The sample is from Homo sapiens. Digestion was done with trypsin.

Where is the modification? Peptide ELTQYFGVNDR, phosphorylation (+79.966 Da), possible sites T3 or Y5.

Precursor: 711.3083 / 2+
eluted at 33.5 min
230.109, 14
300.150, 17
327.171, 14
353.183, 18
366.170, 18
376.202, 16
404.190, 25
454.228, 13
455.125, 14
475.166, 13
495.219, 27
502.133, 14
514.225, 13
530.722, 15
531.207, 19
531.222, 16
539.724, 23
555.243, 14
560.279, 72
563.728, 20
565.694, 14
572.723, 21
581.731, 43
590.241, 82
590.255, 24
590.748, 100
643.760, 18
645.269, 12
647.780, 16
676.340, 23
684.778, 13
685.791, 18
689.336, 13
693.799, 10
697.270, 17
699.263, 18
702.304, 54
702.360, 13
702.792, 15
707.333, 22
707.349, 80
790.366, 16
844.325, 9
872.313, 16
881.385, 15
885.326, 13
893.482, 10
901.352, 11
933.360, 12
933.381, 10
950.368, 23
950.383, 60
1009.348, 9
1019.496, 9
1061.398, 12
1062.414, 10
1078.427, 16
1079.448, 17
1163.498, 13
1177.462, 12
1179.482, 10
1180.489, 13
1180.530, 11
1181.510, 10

For y8²⁺ at 539.724, y7 at 950.383 and y8 at 1078.427, Y5 gives a match and placement on T3 gives none. The modification is assigned to Y5: ELTQY(ph)FGVNDR.

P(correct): 0.99
Peak identities: 404.190 y3, 454.228 b4-H2O, 530.722 y8-H2O²⁺, 531.207 y8-NH3²⁺, 531.222 y8-H2O²⁺ iso1, 539.724 y8²⁺, 560.279 y5, 581.731 y9-NH3²⁺, 590.241 y9²⁺, 590.748 y9²⁺ iso1, 689.336 y6-H2O, 697.270 b5-H2O, 702.304 precursor-H2O²⁺, 702.792 precursor-NH3²⁺, 707.349 y6, 844.325 b6-H2O, 901.352 b7-H2O, 933.360 y7-NH3, 950.383 y7, 1061.398 y8-NH3, 1078.427 y8, 1179.482 y9, 1180.489 y9 iso1